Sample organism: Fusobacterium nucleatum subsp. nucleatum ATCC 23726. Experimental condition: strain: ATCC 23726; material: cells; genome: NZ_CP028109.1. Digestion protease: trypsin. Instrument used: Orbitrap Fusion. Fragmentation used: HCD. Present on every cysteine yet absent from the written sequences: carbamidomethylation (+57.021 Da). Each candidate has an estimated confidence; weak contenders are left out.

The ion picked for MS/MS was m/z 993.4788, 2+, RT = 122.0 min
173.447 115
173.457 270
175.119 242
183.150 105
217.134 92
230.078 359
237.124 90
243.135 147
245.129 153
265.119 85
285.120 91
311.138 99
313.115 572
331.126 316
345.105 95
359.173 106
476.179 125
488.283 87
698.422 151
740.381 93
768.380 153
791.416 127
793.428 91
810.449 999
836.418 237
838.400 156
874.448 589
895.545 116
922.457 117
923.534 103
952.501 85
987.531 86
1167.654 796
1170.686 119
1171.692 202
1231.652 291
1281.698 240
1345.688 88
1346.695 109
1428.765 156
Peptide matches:
  DNTYFNPFIPLM(+15.99)LGGDR (0.90)
Modified residues: oxidation on M12; Formula: C90H132N22O27S; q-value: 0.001; Taxon: Fusobacterium nucleatum; Neutral mass: 1984.943 Da
Marked peaks: 175.119 -> y1, 230.078 -> b2, 313.115 -> b3-H2O, 331.126 -> b3, 359.173 -> internal FNP, 476.179 -> b4-H2O, 810.449 -> y8-CH4SO, 874.448 -> y8, 923.534 -> y9-CH4SO, 987.531 -> y9, 1167.654 -> y11-CH4SO, 1231.652 -> y11, 1281.698 -> y12-CH4SO, 1345.688 -> y12, 1346.695 -> y12 13C, 1428.765 -> y13-CH4SO